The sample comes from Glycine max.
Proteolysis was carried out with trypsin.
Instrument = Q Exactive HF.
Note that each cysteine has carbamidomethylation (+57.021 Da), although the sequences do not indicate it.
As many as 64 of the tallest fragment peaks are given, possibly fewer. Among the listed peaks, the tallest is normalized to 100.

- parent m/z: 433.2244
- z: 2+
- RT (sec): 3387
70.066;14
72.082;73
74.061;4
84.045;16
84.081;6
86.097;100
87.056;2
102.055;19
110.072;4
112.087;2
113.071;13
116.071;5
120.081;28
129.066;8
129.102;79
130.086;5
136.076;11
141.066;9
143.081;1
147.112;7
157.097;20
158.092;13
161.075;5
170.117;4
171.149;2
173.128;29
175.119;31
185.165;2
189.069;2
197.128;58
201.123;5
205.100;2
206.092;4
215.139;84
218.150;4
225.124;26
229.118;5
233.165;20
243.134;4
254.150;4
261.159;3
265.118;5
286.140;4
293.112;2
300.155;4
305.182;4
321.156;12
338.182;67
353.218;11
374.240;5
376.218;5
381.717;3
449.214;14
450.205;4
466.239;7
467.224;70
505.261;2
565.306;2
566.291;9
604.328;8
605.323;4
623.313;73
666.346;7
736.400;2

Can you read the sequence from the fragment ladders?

At charge 2+, a precursor m/z of 433.2244 gives a neutral mass of 864.434 Da.

y series, C-terminal end first, starting from the mass of water plus a proton (19.018):
y1 175.119: +156.101 = R
y2 338.182: +163.063 = Y
y3 467.224: +129.042 = E
y4 566.291: +99.067 = V
y5 623.313: +57.022 = G
y6 736.400: +113.087 = L/I
What remains between the final y ion and the whole peptide (MH+)? 129.04 = E

b series, reading in from the N-terminus, initial value a proton (1.007):
b2 243.134: +242.127 = a gap (could be E + L/I, or K + N, in either order)
b3 300.155: +57.021 = G

Calculated mass 864.434 Da; matched peptide ELGVEYR. The mass differences alone cannot distinguish L from I.

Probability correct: 0.99
Ions assigned: y1 at 175.119; y2 at 338.182; y3 at 467.224; y4 at 566.291; y5 at 623.313; y6 at 736.400; b2 at 243.134; b3 at 300.155; y1-NH3 at 158.092; y2-NH3 at 321.156; y3-H2O at 449.214; b2-H2O at 225.124; a1 at 102.055; a2 at 215.139; internal GV-CO at 129.102; internal GV at 157.097; internal VE-CO at 201.123; internal VE at 229.118; internal EY-CO at 265.118; internal GVE at 286.140; internal EY at 293.112; immonium V at 72.082; immonium E-H2O at 84.045; immonium L/I at 86.097; immonium R-NH3 at 112.087; immonium Y at 136.076
Likely interfering peptide: FIVEASAK (2+, m/z 432.74): y1 at 147.112; y2 at 218.150; b2 at 261.159; y3 at 305.182; y4 at 376.218; y5 at 505.261; y6 at 604.328